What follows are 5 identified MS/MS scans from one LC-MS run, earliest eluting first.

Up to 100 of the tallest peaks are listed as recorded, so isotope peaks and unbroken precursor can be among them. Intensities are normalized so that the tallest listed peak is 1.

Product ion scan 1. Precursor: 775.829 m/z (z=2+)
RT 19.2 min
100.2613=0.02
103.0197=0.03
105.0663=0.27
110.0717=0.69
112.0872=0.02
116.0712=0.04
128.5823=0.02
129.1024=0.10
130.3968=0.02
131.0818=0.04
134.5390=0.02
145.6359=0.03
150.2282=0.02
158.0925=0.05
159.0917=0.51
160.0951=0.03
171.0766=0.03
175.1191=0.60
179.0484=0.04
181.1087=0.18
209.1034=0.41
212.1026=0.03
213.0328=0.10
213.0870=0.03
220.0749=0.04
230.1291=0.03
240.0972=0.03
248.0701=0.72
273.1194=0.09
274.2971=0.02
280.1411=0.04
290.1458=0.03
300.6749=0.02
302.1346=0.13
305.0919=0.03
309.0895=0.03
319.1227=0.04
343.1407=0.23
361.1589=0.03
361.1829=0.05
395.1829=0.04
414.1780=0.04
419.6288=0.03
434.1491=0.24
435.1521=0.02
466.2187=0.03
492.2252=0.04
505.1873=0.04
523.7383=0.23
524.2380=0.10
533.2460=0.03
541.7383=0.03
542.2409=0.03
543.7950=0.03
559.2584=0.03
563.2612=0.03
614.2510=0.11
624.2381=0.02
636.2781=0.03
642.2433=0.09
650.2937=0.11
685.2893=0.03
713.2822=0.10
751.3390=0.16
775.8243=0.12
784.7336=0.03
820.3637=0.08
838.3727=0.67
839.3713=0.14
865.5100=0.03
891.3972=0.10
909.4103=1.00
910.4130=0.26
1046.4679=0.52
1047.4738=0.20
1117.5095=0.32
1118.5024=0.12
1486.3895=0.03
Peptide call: SC[Carbamidomethyl]WAHASTSAMADR (confidence 0.99)
Explained peaks: 110.0717 -> immonium H; 112.0872 -> immonium R-17; 158.0925 -> y1-17; 159.0917 -> immonium W; 160.0951 -> immonium W isotope; 175.1191 -> y1; 181.1087 -> internal-AH-28; 209.1034 -> internal-AH; 220.0749 -> a2; 248.0701 -> b2; 273.1194 -> y2-17; 280.1411 -> internal-AHA; 290.1458 -> y2; 361.1829 -> y3; 395.1829 -> internal-WAH; 434.1491 -> b3; 435.1521 -> b3 isotope; 466.2187 -> internal-WAHA; 492.2252 -> y4; 505.1873 -> b4; 523.7383 -> y10^2; 524.2380 -> y10^2 isotope; 559.2584 -> y11^2; 563.2612 -> y5; 614.2510 -> a5; 624.2381 -> b5-18; 642.2433 -> b5; 650.2937 -> y6; 685.2893 -> a6; 713.2822 -> b6; 751.3390 -> y7; 775.8243 -> precursor^2; 820.3637 -> y8-18; 838.3727 -> y8; 839.3713 -> y8 isotope; 891.3972 -> y9-18; 909.4103 -> y9; 910.4130 -> y9 isotope; 1046.4679 -> y10; 1047.4738 -> y10 isotope; 1117.5095 -> y11

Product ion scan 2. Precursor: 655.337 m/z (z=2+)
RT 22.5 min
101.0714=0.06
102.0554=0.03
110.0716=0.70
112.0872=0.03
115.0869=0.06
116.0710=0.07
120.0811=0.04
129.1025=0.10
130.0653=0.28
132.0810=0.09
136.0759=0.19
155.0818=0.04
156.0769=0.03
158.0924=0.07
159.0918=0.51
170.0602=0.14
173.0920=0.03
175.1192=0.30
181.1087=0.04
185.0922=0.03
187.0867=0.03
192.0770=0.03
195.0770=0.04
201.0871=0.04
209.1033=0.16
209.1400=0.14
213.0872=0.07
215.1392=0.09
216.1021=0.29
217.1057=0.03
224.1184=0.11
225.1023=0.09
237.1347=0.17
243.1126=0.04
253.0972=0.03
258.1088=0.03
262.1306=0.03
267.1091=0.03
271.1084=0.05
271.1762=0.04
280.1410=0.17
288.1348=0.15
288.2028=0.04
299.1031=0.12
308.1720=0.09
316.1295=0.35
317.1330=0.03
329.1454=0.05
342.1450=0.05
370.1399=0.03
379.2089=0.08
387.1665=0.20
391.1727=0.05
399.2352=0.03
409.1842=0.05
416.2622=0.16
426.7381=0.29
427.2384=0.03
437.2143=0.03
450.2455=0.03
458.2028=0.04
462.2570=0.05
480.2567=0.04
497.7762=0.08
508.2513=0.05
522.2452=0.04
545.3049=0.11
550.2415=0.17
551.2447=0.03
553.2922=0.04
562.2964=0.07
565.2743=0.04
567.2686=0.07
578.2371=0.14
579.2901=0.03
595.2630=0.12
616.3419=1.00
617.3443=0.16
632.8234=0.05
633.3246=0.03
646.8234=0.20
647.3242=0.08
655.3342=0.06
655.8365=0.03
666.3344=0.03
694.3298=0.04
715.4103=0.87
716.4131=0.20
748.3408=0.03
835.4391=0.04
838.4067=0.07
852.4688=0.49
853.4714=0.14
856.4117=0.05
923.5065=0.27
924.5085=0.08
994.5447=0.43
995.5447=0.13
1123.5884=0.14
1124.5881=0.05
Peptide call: WEAAHVAEQLR (confidence 0.99)
Explained peaks: 101.0714 -> immonium Q; 102.0554 -> immonium E; 110.0716 -> immonium H; 112.0872 -> immonium R-17; 158.0924 -> y1-17; 159.0918 -> immonium W; 173.0920 -> internal-EA-28; 175.1192 -> y1; 181.1087 -> internal-AH-28; 201.0871 -> internal-EA; 209.1033 -> internal-AH; 209.1400 -> internal-HV-28; 237.1347 -> internal-HV; 258.1088 -> internal-EQ; 271.1762 -> y2-17; 280.1410 -> internal-AAH; 288.1348 -> a2; 288.2028 -> y2; 308.1720 -> internal-AHV; 316.1295 -> b2; 317.1330 -> b2 isotope; 329.1454 -> internal-AEQ; 379.2089 -> internal-AAHV; 387.1665 -> b3; 399.2352 -> y3-17; 409.1842 -> internal-EAAH; 416.2622 -> y3; 426.7381 -> y7^2; 427.2384 -> y7^2 isotope; 437.2143 -> internal-HVAE; 458.2028 -> b4; 462.2570 -> y8^2; 497.7762 -> y9^2; 545.3049 -> y4; 553.2922 -> y10-18^2; 562.2964 -> y10^2; 567.2686 -> a5; 595.2630 -> b5; 616.3419 -> y5; 617.3443 -> y5 isotope; 646.8234 -> precursor-17^2; 647.3242 -> precursor-17^2 isotope; 655.3342 -> precursor^2; 655.8365 -> precursor^2 isotope; 666.3344 -> a6; 694.3298 -> b6; 715.4103 -> y6; 716.4131 -> y6 isotope; 835.4391 -> y7-17; 852.4688 -> y7; 853.4714 -> y7 isotope; 923.5065 -> y8; 924.5085 -> y8 isotope; 994.5447 -> y9; 995.5447 -> y9 isotope; 1123.5884 -> y10; 1124.5881 -> y10 isotope

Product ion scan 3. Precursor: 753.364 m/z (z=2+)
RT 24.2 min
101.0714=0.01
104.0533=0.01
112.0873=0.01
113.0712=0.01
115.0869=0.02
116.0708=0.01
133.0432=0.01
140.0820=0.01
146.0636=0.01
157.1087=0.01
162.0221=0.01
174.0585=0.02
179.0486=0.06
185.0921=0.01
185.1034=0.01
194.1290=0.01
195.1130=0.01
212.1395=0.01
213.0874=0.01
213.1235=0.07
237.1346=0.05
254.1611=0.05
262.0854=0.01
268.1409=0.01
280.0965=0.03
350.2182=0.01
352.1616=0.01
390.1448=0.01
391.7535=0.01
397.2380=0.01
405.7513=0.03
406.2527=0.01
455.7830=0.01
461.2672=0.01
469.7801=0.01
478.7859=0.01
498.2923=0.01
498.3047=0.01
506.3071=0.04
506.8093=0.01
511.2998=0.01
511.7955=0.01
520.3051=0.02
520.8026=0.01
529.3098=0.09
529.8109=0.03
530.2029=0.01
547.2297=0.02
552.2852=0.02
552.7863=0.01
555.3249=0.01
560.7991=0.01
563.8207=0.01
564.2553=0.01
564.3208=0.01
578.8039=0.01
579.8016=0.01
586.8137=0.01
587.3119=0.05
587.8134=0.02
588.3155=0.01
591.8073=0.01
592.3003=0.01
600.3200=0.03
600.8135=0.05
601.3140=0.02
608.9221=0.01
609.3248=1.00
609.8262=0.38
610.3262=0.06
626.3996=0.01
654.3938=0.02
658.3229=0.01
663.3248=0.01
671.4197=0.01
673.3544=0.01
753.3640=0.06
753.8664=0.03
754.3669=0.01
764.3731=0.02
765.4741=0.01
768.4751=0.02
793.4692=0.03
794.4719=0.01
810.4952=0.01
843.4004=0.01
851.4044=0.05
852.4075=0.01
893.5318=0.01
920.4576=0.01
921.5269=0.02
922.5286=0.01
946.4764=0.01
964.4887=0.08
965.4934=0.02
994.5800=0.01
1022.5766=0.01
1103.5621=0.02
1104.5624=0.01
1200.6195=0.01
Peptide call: [Acetyl]-MDPRLSTVRQTC[Carbamidomethyl] (confidence 0.99)
Explained peaks: 101.0714 -> immonium Q; 104.0533 -> immonium M; 112.0873 -> immonium R-17; 133.0432 -> immonium C(cam); 146.0636 -> a1; 174.0585 -> b1; 179.0486 -> y1; 185.0921 -> internal-DP-28; 213.0874 -> internal-DP; 254.1611 -> internal-PR; 262.0854 -> y2-18; 280.0965 -> y2; 390.1448 -> y3-18; 547.2297 -> y4-17; 552.2852 -> y9-17^2; 552.7863 -> y9-17^2 isotope; 555.3249 -> internal-PRLST; 560.7991 -> y9^2; 564.2553 -> y4; 600.3200 -> y10-18^2; 600.8135 -> y10-17^2; 601.3140 -> y10-17^2 isotope; 609.3248 -> y10^2; 609.8262 -> y10^2 isotope; 610.3262 -> y10^2 2nd isotope; 654.3938 -> internal-PRLSTV; 658.3229 -> y11-17^2; 663.3248 -> y5; 753.3640 -> precursor^2; 753.8664 -> precursor^2 isotope; 754.3669 -> precursor^2 2nd isotope; 764.3731 -> y6; 843.4004 -> b7; 851.4044 -> y7; 852.4075 -> y7 isotope; 946.4764 -> y8-18; 964.4887 -> y8; 965.4934 -> y8 isotope; 1103.5621 -> y9-17; 1104.5624 -> y9-17 isotope; 1200.6195 -> y10-17

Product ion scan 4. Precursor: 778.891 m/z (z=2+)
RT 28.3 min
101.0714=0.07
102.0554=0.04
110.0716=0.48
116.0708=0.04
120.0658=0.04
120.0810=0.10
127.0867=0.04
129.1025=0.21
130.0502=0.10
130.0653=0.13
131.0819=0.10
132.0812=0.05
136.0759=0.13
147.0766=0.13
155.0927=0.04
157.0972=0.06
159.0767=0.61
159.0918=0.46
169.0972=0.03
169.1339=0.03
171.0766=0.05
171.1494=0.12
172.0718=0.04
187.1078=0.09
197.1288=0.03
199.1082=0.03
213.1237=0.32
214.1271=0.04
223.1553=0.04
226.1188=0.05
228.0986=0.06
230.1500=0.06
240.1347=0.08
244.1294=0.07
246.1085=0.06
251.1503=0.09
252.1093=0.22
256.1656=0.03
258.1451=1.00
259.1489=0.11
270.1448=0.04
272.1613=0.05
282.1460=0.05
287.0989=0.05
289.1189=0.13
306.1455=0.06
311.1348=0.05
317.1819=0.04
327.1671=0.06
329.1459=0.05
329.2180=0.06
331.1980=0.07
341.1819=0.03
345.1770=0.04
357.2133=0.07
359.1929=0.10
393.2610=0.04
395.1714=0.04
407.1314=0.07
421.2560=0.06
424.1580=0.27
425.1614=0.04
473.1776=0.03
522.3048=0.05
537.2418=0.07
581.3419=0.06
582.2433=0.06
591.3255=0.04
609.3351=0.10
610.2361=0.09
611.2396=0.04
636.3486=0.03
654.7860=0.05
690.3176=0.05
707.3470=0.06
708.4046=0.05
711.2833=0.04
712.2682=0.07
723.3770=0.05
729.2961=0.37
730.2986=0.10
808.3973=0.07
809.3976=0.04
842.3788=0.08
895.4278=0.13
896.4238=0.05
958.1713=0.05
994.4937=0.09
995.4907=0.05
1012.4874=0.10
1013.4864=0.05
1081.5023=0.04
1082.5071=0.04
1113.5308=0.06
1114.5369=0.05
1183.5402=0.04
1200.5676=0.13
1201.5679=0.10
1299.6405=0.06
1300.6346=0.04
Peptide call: TGVVSTGLIHNGDWT (confidence 0.99)
Explained peaks: 102.0554 -> y1-18; 110.0716 -> immonium H; 120.0658 -> y1; 129.1025 -> internal-GV-28; 131.0819 -> a2; 157.0972 -> internal-GV; 159.0767 -> b2; 159.0918 -> immonium W; 169.0972 -> internal-VS-18; 172.0718 -> internal-NG; 187.1078 -> internal-VS; 223.1553 -> internal-IH-28; 228.0986 -> internal-STG-18; 230.1500 -> a3; 240.1347 -> b3-18; 246.1085 -> internal-STG; 251.1503 -> internal-IH; 252.1093 -> internal-HN; 256.1656 -> internal-GVV; 258.1451 -> b3; 259.1489 -> b3 isotope; 272.1613 -> internal-TGL; 287.0989 -> internal-NGD; 306.1455 -> y2; 329.2180 -> a4; 345.1770 -> internal-VSTG; 357.2133 -> b4; 359.1929 -> internal-STGL; 421.2560 -> internal-GLIH; 424.1580 -> internal-HNGD; 425.1614 -> internal-HNGD isotope; 473.1776 -> internal-NGDW; 711.2833 -> y6-18; 712.2682 -> y6-17; 729.2961 -> y6; 730.2986 -> y6 isotope; 842.3788 -> y7; 1012.4874 -> y9; 1013.4864 -> y9 isotope; 1113.5308 -> y10; 1114.5369 -> y10 isotope; 1183.5402 -> y11-17; 1200.5676 -> y11; 1201.5679 -> y11 isotope; 1299.6405 -> y12; 1300.6346 -> y12 isotope

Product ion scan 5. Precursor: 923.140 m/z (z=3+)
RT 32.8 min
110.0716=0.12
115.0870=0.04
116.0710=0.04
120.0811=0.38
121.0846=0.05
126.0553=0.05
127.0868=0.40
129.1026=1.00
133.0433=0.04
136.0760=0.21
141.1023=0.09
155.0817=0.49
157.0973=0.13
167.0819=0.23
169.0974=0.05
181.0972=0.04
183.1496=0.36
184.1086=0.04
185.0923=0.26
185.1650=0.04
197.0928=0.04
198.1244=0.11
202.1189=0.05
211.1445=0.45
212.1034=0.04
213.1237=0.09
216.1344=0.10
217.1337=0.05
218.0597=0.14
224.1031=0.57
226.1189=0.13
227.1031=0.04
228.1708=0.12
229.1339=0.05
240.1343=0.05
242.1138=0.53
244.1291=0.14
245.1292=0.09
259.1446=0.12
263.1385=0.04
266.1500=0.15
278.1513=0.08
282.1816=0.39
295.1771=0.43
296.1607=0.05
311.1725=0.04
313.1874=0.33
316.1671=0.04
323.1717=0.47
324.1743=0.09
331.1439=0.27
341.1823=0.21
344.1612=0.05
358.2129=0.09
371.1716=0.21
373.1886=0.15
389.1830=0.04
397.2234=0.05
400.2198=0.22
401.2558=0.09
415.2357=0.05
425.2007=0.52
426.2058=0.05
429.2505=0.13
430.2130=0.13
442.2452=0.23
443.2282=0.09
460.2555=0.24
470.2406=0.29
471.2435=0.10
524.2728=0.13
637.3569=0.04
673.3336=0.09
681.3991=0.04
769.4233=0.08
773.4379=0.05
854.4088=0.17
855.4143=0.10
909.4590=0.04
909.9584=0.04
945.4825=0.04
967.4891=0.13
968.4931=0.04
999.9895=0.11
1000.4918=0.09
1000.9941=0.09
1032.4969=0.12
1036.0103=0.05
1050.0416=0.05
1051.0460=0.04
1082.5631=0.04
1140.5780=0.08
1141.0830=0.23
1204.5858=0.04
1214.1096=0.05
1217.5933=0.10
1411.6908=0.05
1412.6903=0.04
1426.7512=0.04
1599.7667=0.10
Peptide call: GPSVFPLAPSSKSTSGGTAALGC[Carbamidomethyl]LVKDY (confidence 0.90)
Explained peaks: 120.0811 -> immonium F; 121.0846 -> immonium F isotope; 127.0868 -> a2; 133.0433 -> immonium C(cam); 136.0760 -> immonium Y; 155.0817 -> b2; 224.1031 -> b3-18; 226.1189 -> internal-TAA-18; 242.1138 -> b3; 244.1291 -> internal-TAA; 282.1816 -> internal-PLA; 313.1874 -> a4; 323.1717 -> b4-18; 324.1743 -> b4-18 isotope; 331.1439 -> internal-LGC[Carbamidomethyl]; 341.1823 -> b4; 358.2129 -> internal-FPL; 373.1886 -> internal-C[Carbamidomethyl]LV; 400.2198 -> internal-PSSK; 425.2007 -> y3; 426.2058 -> y3 isotope; 429.2505 -> internal-FPLA; 430.2130 -> internal-GC[Carbamidomethyl]LV; 470.2406 -> b5-18; 471.2435 -> b5-18 isotope; 524.2728 -> y4; 637.3569 -> y5; 769.4233 -> b8; 854.4088 -> y7; 855.4143 -> y7 isotope; 967.4891 -> y8; 968.4931 -> y8 isotope; 999.9895 -> y20^2; 1000.4918 -> y20^2 isotope; 1000.9941 -> y20^2 2nd isotope; 1140.5780 -> y23^2; 1214.1096 -> y24^2; 1411.6908 -> y14; 1412.6903 -> y14 isotope; 1599.7667 -> y16

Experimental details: Species: Homo sapiens. The sample: strain: EBV-transformed B-lymphoblastoid cell line; material: cells; medium: RPMI with 10% fetal calf serum; extract: HLA-DQ bound peptides, anti-DQ affinity purification and acid elution; method: nano-LC C18, Q Exactive data-dependent acquisition, positive mode. The fragments were produced by HCD.